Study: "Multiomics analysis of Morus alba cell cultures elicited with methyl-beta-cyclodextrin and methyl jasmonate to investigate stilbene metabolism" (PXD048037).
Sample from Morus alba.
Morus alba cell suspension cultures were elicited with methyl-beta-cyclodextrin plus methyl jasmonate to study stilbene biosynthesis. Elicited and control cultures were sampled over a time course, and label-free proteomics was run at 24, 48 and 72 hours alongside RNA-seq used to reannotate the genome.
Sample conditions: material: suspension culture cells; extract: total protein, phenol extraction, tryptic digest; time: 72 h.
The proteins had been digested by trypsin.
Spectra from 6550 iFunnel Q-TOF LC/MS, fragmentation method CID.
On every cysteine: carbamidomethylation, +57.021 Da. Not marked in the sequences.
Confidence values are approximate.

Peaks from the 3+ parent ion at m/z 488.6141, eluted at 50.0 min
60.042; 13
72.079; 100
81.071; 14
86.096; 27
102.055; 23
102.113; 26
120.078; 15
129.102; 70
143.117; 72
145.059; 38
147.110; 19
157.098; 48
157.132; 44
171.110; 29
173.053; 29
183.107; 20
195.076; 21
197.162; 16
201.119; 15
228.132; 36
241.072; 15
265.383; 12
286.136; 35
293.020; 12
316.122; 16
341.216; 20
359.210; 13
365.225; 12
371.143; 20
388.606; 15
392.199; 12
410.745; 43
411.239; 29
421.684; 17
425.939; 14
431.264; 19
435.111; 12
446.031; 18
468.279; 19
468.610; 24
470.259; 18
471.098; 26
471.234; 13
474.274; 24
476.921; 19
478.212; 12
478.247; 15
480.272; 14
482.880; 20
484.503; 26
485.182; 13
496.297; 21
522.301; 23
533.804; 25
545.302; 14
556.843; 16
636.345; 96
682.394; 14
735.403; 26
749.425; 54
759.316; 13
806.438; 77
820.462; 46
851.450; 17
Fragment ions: none
Suggested sequence: unidentified
Observed mass: 1462.820 Da